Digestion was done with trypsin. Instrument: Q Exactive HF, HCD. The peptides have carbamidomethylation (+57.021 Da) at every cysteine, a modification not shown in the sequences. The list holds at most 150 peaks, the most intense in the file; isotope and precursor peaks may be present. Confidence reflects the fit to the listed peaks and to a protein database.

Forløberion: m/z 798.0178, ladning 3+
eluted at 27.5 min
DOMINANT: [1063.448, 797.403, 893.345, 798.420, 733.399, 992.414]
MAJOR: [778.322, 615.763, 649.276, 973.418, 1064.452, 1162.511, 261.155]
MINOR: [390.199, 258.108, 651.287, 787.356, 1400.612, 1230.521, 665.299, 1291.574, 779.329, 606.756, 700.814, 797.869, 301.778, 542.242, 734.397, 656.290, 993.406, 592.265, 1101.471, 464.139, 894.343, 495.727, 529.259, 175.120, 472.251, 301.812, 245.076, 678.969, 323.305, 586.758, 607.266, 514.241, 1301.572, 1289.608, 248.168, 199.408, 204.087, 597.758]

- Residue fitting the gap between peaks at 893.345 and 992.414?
  Between the peaks lies a gap of 99.069, matching valine (V), for which the residue mass is 99.068.

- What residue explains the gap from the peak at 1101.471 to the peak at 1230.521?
  Between the peaks lies a gap of 129.050, matching glutamate (E), for which the residue mass is 129.043.

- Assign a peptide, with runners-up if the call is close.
  EDRKEEGEQEVAVDEGSDENK
Match confidence: 0.99

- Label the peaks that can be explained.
  * 245.076 = b2
* 258.108 = int. EQ
* 261.155 = y2
* 390.199 = y3
* 542.242 = b9-H2O 2+
* 606.756 = b10-H2O 2+
* 615.763 = b10 2+
* 649.276 = y6
* 656.290 = b11-H2O 2+
* 665.299 = b11 2+
* 700.814 = b12 2+
* 778.322 = y7
* 779.329 = y7 13C
* 787.356 = b6
* 893.345 = y8
* 894.343 = y8 13C
* 973.418 = b8
* 992.414 = y9
* 993.406 = b18-NH3 2+
* 1063.448 = y10
* 1064.452 = y10 13C
* 1101.471 = b9
* 1162.511 = y11
* 1230.521 = b10
* 1291.574 = y12
* 1400.612 = b12

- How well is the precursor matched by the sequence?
  Compared with the calculated m/z (798.0176), the error amounts to +0.2 ppm.

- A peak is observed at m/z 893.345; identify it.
  The ion y8 gives the peak at m/z 893.345; it corresponds to the last 8 residues (DEGSDENK), charge 1+.